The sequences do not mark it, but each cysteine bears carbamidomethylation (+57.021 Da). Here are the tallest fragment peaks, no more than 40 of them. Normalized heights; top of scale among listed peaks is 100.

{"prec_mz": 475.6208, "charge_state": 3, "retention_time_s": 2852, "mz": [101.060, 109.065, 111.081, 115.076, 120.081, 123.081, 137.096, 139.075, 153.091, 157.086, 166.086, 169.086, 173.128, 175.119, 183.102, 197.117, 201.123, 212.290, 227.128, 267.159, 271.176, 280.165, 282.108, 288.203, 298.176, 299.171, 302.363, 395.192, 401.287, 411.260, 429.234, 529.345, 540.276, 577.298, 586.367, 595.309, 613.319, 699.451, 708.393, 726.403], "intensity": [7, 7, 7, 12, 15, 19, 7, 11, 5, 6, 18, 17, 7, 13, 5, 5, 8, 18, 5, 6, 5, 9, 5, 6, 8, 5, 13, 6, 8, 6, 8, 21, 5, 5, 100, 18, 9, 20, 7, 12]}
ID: ISIDPSLLGGALIR (confidence 0.99)
Mods: none | Intensity explained: 57% | Protein match: ATP synthase subunit delta (atpH, Q5ZR98) | Location: 144-157 | Species: Legionella pneumophila | Residues the ladder does not order: I1-S2, I3-D4, P5-S6, G10-A11
Assignments:
- y1+, 175.12
- y2+, 288.20
- y3+, 401.29
- y5+, 529.35
- y6+, 586.37
- y7+, 699.45
- b2+, 201.12
- b4+, 429.23
- b6+, 613.32
- b7+, 726.40
- y2-NH3+, 271.18
- b6-H2O+, 595.31
- b7-H2O+, 708.39
- a2+, 173.13
- internal-PSL-H2O, 280.17
- internal-PSL, 298.18
- internal-LGGA, 299.17
- internal-PSLL, 411.26

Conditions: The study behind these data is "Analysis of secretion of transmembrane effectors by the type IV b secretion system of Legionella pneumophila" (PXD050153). Material from Legionella pneumophila was analysed. Protease: trypsin. Spectra were recorded on Q Exactive using HCD fragmentation.